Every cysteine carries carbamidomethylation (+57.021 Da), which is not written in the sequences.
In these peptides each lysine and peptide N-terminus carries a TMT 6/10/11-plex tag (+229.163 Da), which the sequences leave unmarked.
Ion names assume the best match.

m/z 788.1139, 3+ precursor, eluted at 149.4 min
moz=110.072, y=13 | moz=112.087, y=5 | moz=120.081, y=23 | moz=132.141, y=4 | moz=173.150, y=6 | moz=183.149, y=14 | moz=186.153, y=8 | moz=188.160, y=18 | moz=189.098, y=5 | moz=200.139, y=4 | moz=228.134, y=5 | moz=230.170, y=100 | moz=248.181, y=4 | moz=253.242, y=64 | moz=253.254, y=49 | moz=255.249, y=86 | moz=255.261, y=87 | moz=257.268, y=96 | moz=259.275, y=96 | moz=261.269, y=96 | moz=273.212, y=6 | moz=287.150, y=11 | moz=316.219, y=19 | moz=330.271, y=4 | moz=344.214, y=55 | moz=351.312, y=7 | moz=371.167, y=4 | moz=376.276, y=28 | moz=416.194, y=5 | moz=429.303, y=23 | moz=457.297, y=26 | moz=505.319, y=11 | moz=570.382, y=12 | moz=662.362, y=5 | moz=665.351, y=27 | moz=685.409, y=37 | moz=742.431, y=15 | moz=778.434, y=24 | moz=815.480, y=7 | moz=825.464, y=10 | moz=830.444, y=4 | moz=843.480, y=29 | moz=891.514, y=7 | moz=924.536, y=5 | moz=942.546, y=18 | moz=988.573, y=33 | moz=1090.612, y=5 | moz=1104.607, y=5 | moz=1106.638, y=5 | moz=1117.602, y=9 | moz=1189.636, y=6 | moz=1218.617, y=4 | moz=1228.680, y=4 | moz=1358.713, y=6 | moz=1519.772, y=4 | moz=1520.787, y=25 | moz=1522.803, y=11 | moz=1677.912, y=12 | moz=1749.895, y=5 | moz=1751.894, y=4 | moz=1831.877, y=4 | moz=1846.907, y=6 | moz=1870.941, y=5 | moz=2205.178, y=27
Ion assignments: 376.276 (y1), 505.319 (y2), 665.351 (y3), 778.434 (y4), 891.514 (y5), 988.573 (y6), 1677.912 (y12), 344.214 (b1), 457.297 (b2), 570.382 (b3), 685.409 (b4), 742.431 (b5), 843.480 (b6), 942.546 (b7), 825.464 (b6-18), 924.536 (b7-18), 1228.680 (b9-17), 316.219 (a1), 429.303 (a2), 815.480 (a6), 112.087 (imm. R-17), 120.081 (imm. F), 230.170 (intact tag)
Interpretation: NILN(deam)GTVFREPILCEK (secure, 99%)
PTMs: deamidation on N4 | Monoisotopic mass: 2361.3132 Da | Share of listed intensity explained: 39% | Backbone bonds with an ion: 13 of 15 | Stretches of unproven order: F8-E10

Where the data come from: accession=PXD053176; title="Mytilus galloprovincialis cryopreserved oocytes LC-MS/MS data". Organism(s): Mytilus galloprovincialis. Recorded for this sample: material: oocytes; multiplexed conditions: seawater control, DMSO 1.5 M, ethylene glycol 1.5 M, each cryoprotectant with flash freezing or monitored slow freezing; fraction: 6. The digestion used trypsin. Recorded on LTQ Orbitrap Elite.